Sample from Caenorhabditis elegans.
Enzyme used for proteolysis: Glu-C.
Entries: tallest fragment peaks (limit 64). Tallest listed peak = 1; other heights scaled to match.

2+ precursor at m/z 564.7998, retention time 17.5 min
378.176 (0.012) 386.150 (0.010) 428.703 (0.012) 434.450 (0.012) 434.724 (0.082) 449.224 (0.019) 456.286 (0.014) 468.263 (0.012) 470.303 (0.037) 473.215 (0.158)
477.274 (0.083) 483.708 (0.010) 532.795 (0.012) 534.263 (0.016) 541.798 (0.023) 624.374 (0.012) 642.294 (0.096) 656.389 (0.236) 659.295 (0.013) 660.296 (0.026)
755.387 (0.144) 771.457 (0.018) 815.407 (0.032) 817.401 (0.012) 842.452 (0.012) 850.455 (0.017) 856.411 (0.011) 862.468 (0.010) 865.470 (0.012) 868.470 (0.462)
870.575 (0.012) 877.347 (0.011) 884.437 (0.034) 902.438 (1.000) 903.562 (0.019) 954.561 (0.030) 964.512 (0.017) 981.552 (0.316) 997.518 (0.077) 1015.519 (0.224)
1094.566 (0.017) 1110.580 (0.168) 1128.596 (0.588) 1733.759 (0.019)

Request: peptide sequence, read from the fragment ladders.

A precursor at m/z 564.7998 with charge 2+ means a neutral mass of 1127.585 Da.

Reading the y ions from the C-terminus, with water plus a proton (19.018) as the start:
y ion 659.295: +640.277 = unidentified residues
y ion 815.407: +156.112 = R
y ion 902.438: +87.031 = S
y ion 1015.519: +113.081 = L/I
Last y ion to whole peptide (MH+): 113.07 = L/I

Beginning at a proton (1.007), read the b ions from the N-terminus:
b ion 470.303: +469.296 = unidentified residues
b ion 656.389: +186.086 = W
b ion 868.470: +212.081 = a gap that may be D + P (this step gives no order)
b ion 981.552: +113.082 = L/I
From the final b ion to the full peptide (MH+, water subtracted): 129.03 = E

From these steps alone: LLSRW(212.081 Da)LE. Mass does not tell L from I, so L stands for either.

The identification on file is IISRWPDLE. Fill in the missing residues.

PD weighs 212.080, for the gap of 212.081.
Peptide mass: 1127.598 Da (calculated).

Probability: 99%
Peaks accounted for: b4 470.303, b5 656.389, y5 659.295, y6 815.407, b7-18 850.455, b7 868.470, y7-18 884.437, y7 902.438, b8-17 964.512, b8 981.552, y8-18 997.518, y8 1015.519